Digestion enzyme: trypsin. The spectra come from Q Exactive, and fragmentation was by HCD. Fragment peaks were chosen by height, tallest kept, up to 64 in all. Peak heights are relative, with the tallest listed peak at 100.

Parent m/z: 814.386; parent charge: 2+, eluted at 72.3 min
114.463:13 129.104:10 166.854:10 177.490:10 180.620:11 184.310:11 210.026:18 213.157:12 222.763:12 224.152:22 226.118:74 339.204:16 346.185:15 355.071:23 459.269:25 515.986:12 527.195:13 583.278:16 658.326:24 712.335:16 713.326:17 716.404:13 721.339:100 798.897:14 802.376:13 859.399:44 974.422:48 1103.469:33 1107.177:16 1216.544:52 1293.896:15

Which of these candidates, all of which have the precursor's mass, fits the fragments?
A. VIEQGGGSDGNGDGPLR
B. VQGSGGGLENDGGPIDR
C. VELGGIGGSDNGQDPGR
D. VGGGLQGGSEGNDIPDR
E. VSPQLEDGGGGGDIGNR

Answer: E
For the b and y ions, the match counts are 1 for A, 0 for B, 0 for C, 0 for D and 8 for E.

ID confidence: 0.99
Peak assignments: 226.118 [internal PQ] | 339.204 [internal PQL] | 346.185 [y3+] | 459.269 [y4+] | 712.335 [y15-H2O++] | 721.339 [y15++] | 802.376 [y9+] | 859.399 [y10+] | 974.422 [y11+] | 1103.469 [y12+] | 1216.544 [y13+]